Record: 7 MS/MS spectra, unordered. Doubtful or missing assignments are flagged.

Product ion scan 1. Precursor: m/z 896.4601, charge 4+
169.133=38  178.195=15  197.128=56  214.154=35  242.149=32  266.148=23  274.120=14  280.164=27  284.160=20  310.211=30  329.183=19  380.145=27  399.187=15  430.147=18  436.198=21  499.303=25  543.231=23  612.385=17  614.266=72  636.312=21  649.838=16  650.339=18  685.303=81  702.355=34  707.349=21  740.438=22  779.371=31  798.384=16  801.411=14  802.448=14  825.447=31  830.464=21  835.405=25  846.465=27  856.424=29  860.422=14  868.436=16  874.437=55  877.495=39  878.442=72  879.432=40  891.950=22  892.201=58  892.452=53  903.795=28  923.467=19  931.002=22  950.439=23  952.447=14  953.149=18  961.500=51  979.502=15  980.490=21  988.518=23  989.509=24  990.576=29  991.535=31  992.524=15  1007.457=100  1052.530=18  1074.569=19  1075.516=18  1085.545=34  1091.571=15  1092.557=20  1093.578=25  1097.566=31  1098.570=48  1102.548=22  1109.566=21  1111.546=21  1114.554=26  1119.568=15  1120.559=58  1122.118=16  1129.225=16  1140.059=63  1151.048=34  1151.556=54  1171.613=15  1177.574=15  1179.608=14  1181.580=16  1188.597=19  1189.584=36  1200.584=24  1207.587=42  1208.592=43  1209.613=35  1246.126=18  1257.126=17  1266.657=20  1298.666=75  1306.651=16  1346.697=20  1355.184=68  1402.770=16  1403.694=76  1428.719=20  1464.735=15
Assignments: 499.303 (y5), 612.385 (y6 +L), 740.438 (y7 +Q), 877.495 (y8 +H), 990.576 (y9 +I), 1402.770 (y13), 830.464 (y16++ +GSL), 931.002 (y18++ +NS), 988.518 (y19++ +D), 1151.048 (y22++ +GD[Cation:Na]M), 1200.584 (y23++ +V), 1257.126 (y24++ +L), 1306.651 (y25++ +V), 1355.184 (y26++ +P), 903.795 (y26+++), 1428.719 (y27++ +F), 1085.545 (y31+++), 1114.554 (y32+++ +S), 242.149 (b2 +QL), 329.183 (b3 +S), 874.437 (b8), 979.502 (y19-H2O++), 856.424 (b8-H2O), 1052.530 (b10-H2O), 214.154 (a2), 891.950 (precursor-H2O++++), 892.201 (precursor-NH3++++), 310.211 (int(PVL)), 399.187 (int(PTEA)), 892.452 (precursor-NH3++++ iso1), 1151.556 (y22++ iso1)
Match: QLSPTEAFPVLVGDMDNSGSLNAQVIHQLGPGLR and a sodium ion in place of a proton (+21.982 Da), position not fixed by the fragments
Confidence: very likely
Source protein: Mitochondrial import receptor subunit TOM40 homolog (TOMM40, O96008)
Protein's organism: Homo sapiens
Neutral mass: 3581.811 Da

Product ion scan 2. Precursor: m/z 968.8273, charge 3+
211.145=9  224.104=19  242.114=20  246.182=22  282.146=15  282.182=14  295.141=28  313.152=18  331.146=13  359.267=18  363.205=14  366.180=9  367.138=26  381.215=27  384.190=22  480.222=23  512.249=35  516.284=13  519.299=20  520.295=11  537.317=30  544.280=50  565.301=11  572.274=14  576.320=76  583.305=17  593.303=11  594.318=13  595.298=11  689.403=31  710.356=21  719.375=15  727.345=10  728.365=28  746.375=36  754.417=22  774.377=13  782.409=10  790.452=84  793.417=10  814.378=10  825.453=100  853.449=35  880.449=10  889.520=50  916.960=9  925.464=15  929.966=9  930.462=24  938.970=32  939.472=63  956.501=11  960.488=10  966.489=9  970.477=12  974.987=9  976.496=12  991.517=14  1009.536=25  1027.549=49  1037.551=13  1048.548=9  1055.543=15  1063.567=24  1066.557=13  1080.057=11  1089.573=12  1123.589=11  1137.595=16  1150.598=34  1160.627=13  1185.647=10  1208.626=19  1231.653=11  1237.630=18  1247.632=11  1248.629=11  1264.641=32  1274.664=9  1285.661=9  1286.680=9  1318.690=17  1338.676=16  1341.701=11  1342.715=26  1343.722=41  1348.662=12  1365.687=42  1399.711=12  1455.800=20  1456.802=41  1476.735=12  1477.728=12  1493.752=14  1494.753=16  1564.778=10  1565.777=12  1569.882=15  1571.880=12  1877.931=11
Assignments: 246.182 (y2 +VK), 359.267 (y3 +L), 519.299 (y4 +C[Carbamidomethyl]), 576.320 (y5 +G), 689.403 (y6 +L), 790.452 (y7 +T), 889.520 (y8 +V), 1123.589 (y10 +SM[Oxidation]), 1237.630 (y11 +N), 1494.753 (y13 +QT[Formyl]), 1565.777 (y14 +A), 1877.931 (y18), 939.472 (y18++), 974.987 (y19++ +A), 1080.057 (y21++ +PL), 583.305 (b6), 746.375 (b7 +Y), 956.501 (b9 +PL), 1027.549 (b10 +A), 1348.662 (y12-H2O), 1476.735 (y13-H2O), 1477.728 (y13-NH3), 774.377 (y14-H2O++), 930.462 (y18-H2O++), 282.146 (b3-H2O), 565.301 (b6-H2O), 728.365 (b7-H2O), 1009.536 (b10-H2O), 224.104 (int(PGS-H2O)), 242.114 (int(PGS)), 282.182 (int(PLA)), 313.152 (int(APGS)), 331.146 (int(LGC[Carbamidomethyl])), 381.215 (int(PPSV)), 384.190 (int(PGSAA)), 512.249 (int(PGSAAQ)), 544.280 (int(PPSVY))
Match: TTPPSVYPLAPGSAAQT[Formyl]NSM[Oxidation]VTLGC[Carbamidomethyl]LVK
Confidence: likely
Neutral mass: 2903.460 Da

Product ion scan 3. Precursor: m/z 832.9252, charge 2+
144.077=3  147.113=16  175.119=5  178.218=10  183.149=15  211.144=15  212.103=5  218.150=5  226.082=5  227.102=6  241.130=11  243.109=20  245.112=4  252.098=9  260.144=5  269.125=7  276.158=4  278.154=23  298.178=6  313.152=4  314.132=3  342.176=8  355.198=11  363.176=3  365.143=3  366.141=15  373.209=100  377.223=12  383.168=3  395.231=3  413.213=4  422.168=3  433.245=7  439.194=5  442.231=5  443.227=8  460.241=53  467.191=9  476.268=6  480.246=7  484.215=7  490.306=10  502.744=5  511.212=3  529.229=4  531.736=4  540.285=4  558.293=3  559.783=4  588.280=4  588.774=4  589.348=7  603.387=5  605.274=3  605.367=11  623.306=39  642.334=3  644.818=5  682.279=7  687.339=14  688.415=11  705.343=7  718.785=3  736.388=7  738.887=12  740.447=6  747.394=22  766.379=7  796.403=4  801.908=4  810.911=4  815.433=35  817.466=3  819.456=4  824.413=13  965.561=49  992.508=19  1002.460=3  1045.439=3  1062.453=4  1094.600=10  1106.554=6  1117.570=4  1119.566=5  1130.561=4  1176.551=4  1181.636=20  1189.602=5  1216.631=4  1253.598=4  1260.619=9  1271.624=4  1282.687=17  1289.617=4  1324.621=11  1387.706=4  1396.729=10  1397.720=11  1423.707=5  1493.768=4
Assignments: 147.113 (y1 +K), 278.154 (y2 +M), 377.223 (y3 +V), 490.306 (y4 +L), 603.387 (y5 +L), 740.447 (y6 +H), 965.561 (y8 +PQ), 1094.600 (y9 +E), 1181.636 (y10 +S), 1282.687 (y11 +T), 1396.729 (y12 +N), 1493.768 (y13 +P), 747.394 (y13++), 269.125 (b2 +[Carbamidomethyl]-NP), 383.168 (b3 +N), 484.215 (b4 +T), 1062.453 (b9), 531.736 (b9++), 588.280 (b10++ +L), 644.818 (b11++ +L), 1387.706 (b12 +V), 260.144 (y2-H2O), 738.887 (y13-NH3++), 252.098 (b2-NH3), 366.141 (b3-NH3), 467.191 (b4-NH3), 682.279 (b6-H2O), 1045.439 (b9-NH3), 144.077 (a1), 241.130 (a2), 824.413 (precursor-NH3++), 313.152 (int(PNT)), 363.176 (int(PQH)), 529.229 (int(PNTSE)), 589.348 (int(PQHLL)), 688.415 (int(PQHLLV))
Match: [Carbamidomethyl]-NPNTSEPQHLLVMK
Confidence: toss-up
Neutral mass: 1663.836 Da

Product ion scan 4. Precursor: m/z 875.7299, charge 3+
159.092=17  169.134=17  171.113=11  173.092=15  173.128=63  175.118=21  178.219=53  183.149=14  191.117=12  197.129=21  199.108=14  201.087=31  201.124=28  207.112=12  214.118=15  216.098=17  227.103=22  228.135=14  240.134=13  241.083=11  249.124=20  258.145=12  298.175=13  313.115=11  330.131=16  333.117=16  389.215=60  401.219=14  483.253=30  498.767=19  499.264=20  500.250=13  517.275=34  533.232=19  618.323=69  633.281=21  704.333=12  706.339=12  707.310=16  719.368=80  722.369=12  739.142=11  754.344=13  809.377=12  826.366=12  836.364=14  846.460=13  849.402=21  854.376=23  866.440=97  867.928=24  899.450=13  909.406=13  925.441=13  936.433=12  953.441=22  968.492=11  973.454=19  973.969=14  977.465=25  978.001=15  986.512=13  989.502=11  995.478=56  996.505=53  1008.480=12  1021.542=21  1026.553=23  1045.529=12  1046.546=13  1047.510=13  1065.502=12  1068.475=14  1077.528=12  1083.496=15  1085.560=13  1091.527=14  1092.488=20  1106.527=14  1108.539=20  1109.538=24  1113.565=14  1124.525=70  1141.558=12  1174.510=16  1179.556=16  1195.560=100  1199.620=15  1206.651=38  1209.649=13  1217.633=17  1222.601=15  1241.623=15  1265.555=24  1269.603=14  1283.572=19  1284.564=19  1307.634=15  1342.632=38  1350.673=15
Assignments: 389.215 (y3 +NQK), 517.275 (y4 +Q), 618.323 (y5 +T), 719.368 (y6 +T), 866.440 (y7 +F), 995.478 (y8 +E), 1124.525 (y9 +E), 1195.560 (y10 +A), 1342.632 (y11 +F), 201.124 (b2 +SL), 533.232 (b4 +NW[Dioxidation]), 707.310 (b6 +SS), 854.376 (b7 +F), 953.441 (b8 +V), 1068.475 (b9 +D), 1283.572 (b11 +NT), 258.145 (y2-NH3), 499.264 (y4-H2O), 500.250 (y4-NH3), 849.402 (y7-NH3), 977.465 (y8-H2O), 1106.527 (y9-H2O), 836.364 (b7-H2O), 1265.555 (b11-H2O), 173.128 (a2), 925.441 (a8), 173.092 (int(AE-CO)), 201.087 (int(AE)), 216.098 (int(NT)), 228.135 (int(LN)), 249.124 (int(TF)), 330.131 (int(AEE)), 159.092 (W immonium)
Match: SLNW[Dioxidation]SSFVDNTFAEEFTTQNQK
Confidence: likely
Neutral mass: 2624.168 Da

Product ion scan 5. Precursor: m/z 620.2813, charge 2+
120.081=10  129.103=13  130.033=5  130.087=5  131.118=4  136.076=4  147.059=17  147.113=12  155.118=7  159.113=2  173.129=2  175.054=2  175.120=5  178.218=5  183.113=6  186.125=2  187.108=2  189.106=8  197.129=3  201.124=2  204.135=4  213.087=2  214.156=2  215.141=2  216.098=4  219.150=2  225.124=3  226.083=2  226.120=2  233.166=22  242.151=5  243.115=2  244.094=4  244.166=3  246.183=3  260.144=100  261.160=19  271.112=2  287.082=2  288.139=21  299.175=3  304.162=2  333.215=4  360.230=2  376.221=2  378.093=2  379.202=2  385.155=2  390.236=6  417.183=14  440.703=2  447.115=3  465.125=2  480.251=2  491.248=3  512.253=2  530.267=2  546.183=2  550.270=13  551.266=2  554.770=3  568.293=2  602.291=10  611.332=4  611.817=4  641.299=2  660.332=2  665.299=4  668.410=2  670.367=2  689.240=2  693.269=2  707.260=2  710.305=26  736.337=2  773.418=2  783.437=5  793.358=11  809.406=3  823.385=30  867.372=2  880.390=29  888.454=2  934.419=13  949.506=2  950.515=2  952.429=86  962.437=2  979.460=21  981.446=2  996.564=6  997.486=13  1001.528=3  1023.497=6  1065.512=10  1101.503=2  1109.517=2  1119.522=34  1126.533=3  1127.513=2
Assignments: 147.113 (y1 +K), 246.183 (y2 +V), 333.215 (y3 +S), 390.236 (y4 +G), 550.270 (y5 +C[Carbamidomethyl]), 710.305 (y6 +C[Carbamidomethyl]), 823.385 (y7 +L), 952.429 (y8 +E), 1065.512 (y9 +I), 288.139 (b2 +C[Propionamide]I), 417.183 (b3 +E), 530.267 (b4 +L), 129.103 (y1-H2O), 130.087 (y1-NH3), 693.269 (y6-NH3), 934.419 (y8-H2O), 512.253 (b4-H2O), 147.059 (a1), 260.144 (a2), 159.113 (int(SV-CO)), 187.108 (int(SV)), 378.093 (int(C[Carbamidomethyl]C[Carbamidomethyl]G)), 465.125 (int(C[Carbamidomethyl]C[Carbamidomethyl]GS))
Match: C[Propionamide]IELC[Carbamidomethyl]C[Carbamidomethyl]GSVK
Confidence: very likely
Explained intensity: 51%
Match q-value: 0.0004
Source protein: Sodium/potassium-transporting ATPase subunit alpha-1 (ATP1A1, P05023)
Protein's organism: Homo sapiens
Neutral mass: 1238.548 Da

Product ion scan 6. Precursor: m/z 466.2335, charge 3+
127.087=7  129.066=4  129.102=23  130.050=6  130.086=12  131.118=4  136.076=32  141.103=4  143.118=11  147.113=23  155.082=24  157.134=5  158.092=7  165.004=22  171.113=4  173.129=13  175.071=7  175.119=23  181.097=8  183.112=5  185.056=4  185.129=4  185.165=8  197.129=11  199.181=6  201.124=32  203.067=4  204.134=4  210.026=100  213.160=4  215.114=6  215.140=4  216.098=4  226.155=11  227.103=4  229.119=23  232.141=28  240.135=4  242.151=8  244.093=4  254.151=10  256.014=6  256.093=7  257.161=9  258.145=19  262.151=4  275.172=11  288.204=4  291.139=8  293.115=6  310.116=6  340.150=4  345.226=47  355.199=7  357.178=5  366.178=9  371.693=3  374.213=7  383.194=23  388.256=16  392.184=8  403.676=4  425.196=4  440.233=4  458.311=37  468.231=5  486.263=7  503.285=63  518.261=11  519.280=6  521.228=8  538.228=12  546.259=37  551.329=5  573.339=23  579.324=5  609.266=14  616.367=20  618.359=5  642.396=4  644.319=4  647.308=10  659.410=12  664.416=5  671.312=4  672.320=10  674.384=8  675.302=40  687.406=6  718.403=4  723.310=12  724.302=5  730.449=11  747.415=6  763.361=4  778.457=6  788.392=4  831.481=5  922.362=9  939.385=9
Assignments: 175.119 (y1 +R), 232.141 (y2 +G), 345.226 (y3 +I), 458.311 (y4 +L), 573.339 (y5 +D), 674.384 (y6 +T), 229.119 (b2 +DL), 366.178 (b3 +H), 538.228 (b4 +D[Carbamidomethyl]), 609.266 (b5 +A), 723.310 (b6 +N), 939.385 (b8 +TD), 158.092 (y1-NH3), 215.114 (y2-NH3), 403.676 (b7-H2O++), 922.362 (b8-NH3), 201.124 (a2)
Match: DLHD[Carbamidomethyl]ANTDLIGR
Confidence: toss-up
Other contenders: DLH[Carbamidomethyl]DANTDLIGR (long shot)
Neutral mass: 1395.679 Da

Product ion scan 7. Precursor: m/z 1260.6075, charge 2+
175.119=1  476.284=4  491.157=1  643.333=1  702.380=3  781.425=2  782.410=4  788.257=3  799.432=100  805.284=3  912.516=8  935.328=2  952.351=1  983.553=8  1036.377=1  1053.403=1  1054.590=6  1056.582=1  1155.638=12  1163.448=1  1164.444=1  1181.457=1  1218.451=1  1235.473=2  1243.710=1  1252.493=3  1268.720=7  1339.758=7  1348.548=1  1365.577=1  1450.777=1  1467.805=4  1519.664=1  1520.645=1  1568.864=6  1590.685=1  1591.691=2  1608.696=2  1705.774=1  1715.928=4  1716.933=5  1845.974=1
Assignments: 175.119 (y1 +R), 476.284 (y4 +SLT), 702.380 (y6 +PE), 799.432 (y7 +P), 912.516 (y8 +I), 983.553 (y9 +A), 1054.590 (y10 +A), 1155.638 (y11 +T), 1268.720 (y12 +L), 1339.758 (y13 +A), 1467.805 (y14 +Q), 1568.864 (y15 +T), 1715.928 (y16 +F), 805.284 (b7), 952.351 (b8 +F), 1053.403 (b9 +T), 1181.457 (b10 +Q), 1252.493 (b11 +A), 1365.577 (b12 +L), 1608.696 (b15 +TAA), 781.425 (y7-H2O), 782.410 (y7-NH3), 788.257 (b7-NH3), 935.328 (b8-NH3), 1036.377 (b9-NH3), 1163.448 (b10-H2O), 1235.473 (b11-NH3), 1348.548 (b12-NH3), 1519.664 (b14-H2O), 1520.645 (b14-NH3), 1590.685 (b15-H2O), 491.157 (int(NC[Propionamide]SD)), 1164.444 (b10-H2O iso1), 1591.691 (b15-H2O iso1), 1716.933 (y16 iso1)
Match: ANC[Propionamide]SDNEFTQALTAAIPPESLTR
Confidence: toss-up
Neutral mass: 2519.200 Da

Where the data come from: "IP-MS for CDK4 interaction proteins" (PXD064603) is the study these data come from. Sample origin: Homo sapiens. Conditions of this sample: strain: HEK-293T; material: cells; genotype: Flag-CDK4 overexpression; treatment: anti-Flag immunoprecipitation; time: 48 h after transfection; extract: Flag M2-agarose pull-down, SDS-PAGE. Digestion protease: trypsin. How were the spectra acquired? On Orbitrap Fusion Lumos, using HCD.